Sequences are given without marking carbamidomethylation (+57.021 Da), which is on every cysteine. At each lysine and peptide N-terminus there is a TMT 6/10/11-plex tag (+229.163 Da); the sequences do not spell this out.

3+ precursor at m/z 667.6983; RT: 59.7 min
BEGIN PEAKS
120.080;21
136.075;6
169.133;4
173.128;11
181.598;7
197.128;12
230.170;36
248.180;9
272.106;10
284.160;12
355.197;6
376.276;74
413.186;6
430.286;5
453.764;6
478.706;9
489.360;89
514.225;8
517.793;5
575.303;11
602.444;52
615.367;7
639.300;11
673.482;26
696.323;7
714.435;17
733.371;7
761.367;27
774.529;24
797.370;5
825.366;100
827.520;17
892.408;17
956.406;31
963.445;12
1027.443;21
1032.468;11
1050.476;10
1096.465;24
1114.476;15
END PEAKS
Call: M(+15.99)FDGEMASLTAILK
Confidence in the match: high
Chemical formula: C83[13C]8H151N17[15N]2O26S2; Calculated mass: 2000.0728 Da; Share of listed intensity explained: 78%; Bond coverage: 11 of 13; Source protein: protein-ribulosamine 3-kinase (Fn3krp, F7F739)
Annotation: b5+ 825.366 | y2+ 489.360 | y1+ 376.276 | y3+ 602.444 | whole tag 230.170 | b6+ 956.406 | b5-CH4SO+ 761.367 | y4+ 673.482 | b8-H2O+ 1096.465 | y5+ 774.529 | imm. F 120.080 | b7+ 1027.443 | b6-CH4SO+ 892.408 | b8+ 1114.476 | b7-CH4SO+ 963.445 | b3-CH4SO+ 575.303 | b3+ 639.300 | b8-CH4SO+ 1050.476 | b4+ 696.323 | a5+ 797.370

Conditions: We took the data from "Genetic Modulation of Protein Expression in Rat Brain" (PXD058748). Sample from Rattus norvegicus. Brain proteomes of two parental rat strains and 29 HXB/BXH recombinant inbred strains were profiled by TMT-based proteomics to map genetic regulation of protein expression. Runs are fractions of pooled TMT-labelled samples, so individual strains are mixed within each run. Sample conditions: material: whole brain. The peptides result from digestion with trypsin. For these measurements the instrument was Orbitrap Fusion and fragmentation was done by HCD.